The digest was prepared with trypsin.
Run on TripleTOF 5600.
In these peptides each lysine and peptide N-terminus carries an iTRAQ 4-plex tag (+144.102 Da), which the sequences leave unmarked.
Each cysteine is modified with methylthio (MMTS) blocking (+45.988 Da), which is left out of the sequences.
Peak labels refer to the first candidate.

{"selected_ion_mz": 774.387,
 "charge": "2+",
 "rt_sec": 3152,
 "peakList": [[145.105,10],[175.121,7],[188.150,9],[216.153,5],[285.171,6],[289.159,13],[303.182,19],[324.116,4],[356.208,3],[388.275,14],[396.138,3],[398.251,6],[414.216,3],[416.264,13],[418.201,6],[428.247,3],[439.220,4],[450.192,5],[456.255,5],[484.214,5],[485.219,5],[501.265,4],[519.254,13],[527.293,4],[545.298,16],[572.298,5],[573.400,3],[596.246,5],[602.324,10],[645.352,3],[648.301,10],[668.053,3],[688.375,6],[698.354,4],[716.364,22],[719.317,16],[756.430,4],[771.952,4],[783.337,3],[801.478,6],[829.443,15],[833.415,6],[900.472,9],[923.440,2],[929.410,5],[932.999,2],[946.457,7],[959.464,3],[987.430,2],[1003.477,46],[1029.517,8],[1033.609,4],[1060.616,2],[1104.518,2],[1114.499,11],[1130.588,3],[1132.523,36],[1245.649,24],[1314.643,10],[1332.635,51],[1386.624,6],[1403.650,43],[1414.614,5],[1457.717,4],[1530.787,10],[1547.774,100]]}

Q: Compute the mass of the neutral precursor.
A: That works out to 1546.759 Da: (m/z − 1.00728) × 2.

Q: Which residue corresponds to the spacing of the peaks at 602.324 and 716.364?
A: A difference of 114.040 is observed; it matches asparagine (N), residue mass 114.043.

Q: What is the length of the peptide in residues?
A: Its length is 13 residues.

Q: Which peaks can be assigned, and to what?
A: y1 +R 175.121, y2 +N 289.159, y3 +E 418.201, y4 +T 519.254, y5 +E 648.301, y8 +NLA 946.457, y9 +G 1003.477, y10 +E 1132.523, y12 +SL 1332.635, b2 +AS 303.182, b3 +L 416.264, b4 +E 545.298, b5 +G 602.324, b6 +N 716.364, b7 +L 829.443, b9 +AE 1029.517, b10 +T 1130.588, y10-H2O 1114.499, y12-H2O 1314.643, b2-H2O 285.171, b3-H2O 398.251, b4-H2O 527.293, b6-H2O 698.354, a1 188.150, a3 388.275, a6 688.375, precursor 1547.774

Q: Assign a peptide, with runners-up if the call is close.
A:
1) ASLEGNLAETENR [0.99]

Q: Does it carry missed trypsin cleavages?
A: No, none.